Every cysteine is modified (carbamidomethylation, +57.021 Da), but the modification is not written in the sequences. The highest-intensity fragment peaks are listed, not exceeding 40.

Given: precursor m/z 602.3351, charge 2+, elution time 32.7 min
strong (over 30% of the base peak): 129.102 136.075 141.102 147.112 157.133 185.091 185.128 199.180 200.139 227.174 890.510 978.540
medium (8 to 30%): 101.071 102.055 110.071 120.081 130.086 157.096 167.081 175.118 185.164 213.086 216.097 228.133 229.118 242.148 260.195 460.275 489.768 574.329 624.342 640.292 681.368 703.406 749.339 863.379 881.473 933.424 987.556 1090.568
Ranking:
#1 IAEGPYIDVVK (confidence 0.99)
Modified residues: none; Mass error: +0.8 ppm; Intensity explained: 30%; Backbone bonds with an ion: 4 of 10; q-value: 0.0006; Protein match: Sorting nexin-14 (SNX14, Q9Y5W7); Protein positions: 422-432
Explained peaks:
y1 147.112
y4 460.275
y10 1090.568
b2 185.128
y1-H2O 129.102
y1-NH3 130.086
a2 157.133
E immonium 102.055
Y immonium 136.075

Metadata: Organism: Homo sapiens. Conditions of this sample: strain: 293FT; material: cells; genotype: Flag-TMEM216 expression; treatment: Flag pull-down, bait TMEM216; extract: anti-Flag affinity eluate, SDS-PAGE gel band. Proteins were proteolysed with trypsin. Peptides were fragmented with HCD and the spectra were recorded on Q Exactive.